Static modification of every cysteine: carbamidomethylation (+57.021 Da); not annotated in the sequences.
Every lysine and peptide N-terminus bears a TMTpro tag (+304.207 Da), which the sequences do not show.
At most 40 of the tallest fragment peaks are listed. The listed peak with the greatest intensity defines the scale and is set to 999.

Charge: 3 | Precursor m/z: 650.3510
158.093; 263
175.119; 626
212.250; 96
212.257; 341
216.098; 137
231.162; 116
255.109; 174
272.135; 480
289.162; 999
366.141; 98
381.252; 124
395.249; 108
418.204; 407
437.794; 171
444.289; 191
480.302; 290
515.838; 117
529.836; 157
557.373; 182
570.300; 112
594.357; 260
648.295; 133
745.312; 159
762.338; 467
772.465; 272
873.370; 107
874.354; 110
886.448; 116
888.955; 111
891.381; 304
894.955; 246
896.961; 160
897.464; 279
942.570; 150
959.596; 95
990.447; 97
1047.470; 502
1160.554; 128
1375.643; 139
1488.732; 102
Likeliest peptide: RLSQIGVENTEENR (near certain, 99%)
Modified residues: only the fixed ones; Molecular formula: C74[13C]7H138N24[15N]2O29; Theoretical neutral mass: 1948.0299 Da; Mass error: +0.7 ppm; Backbone bonds with an ion: 11 of 13; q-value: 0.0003; Protein match: Fructose-bisphosphate aldolase C (Aldoc, P09117); Position in protein: 43-56; Species: Rattus norvegicus
Identified fragments: 158.093 (y1-17); 175.119 (y1); 216.098 (SQ internal); 231.162 (b1(2+)); 272.135 (y2-17); 289.162 (y2); 395.249 (b4(2+)); 418.204 (y3); 480.302 (b6(2+)); 529.836 (b7(2+)); 557.373 (b2-17); 594.357 (b8(2+)); 648.295 (y5); 745.312 (y6-17); 762.338 (y6); 772.465 (b4-17); 873.370 (y7-18); 874.354 (y7-17); 891.381 (y7); 942.570 (b6-17); 959.596 (b6); 990.447 (y8); 1047.470 (y9); 1160.554 (y10); 1375.643 (y12); 1488.732 (y13)

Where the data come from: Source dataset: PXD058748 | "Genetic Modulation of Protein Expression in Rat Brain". Derived from Rattus norvegicus. Sample conditions: material: whole brain. Digested with trypsin. Instrument = Orbitrap Fusion; fragmentation = HCD.